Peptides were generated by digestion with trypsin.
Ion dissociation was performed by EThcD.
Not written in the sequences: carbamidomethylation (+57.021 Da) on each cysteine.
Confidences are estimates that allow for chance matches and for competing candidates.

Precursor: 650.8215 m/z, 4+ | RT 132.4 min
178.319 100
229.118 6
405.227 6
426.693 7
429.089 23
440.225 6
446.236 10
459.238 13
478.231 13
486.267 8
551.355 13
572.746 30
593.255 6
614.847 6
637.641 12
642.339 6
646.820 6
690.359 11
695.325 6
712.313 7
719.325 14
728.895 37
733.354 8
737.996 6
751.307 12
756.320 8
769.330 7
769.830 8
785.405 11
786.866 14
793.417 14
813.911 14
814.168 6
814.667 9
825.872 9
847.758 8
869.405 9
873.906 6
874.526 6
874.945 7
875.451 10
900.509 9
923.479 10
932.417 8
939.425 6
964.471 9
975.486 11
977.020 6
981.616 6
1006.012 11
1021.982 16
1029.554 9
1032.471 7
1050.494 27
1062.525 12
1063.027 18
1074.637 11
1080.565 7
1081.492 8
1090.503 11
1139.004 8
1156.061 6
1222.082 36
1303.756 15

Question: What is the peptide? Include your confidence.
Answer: HHWDYLYEPDAKELLDGLMVR (confident, 99%)

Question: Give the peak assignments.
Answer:
* 229.118 = internal LD
* 405.227 = y3+
* 426.693 = b6++
* 478.231 = c3+
* 486.267 = y13+++
* 572.746 = b8++
* 593.255 = c4+
* 614.847 = z11++
* 637.641 = b15+++
* 690.359 = y6+
* 728.895 = y13++
* 756.320 = c5+
* 785.405 = z14++
* 786.866 = c12++
* 793.417 = y14++
* 869.405 = c6+
* 874.945 = y15++
* 875.451 = y15++ iso1
* 900.509 = z8+
* 923.479 = z16++
* 964.471 = c15++
* 1021.982 = c16++
* 1029.554 = z9+
* 1032.471 = c7+
* 1050.494 = c17++
* 1062.525 = z18++
* 1063.027 = z18++ iso1
* 1222.082 = c20++

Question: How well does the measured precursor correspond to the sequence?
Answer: Calculated m/z 650.8205 implies an error of +1.5 ppm.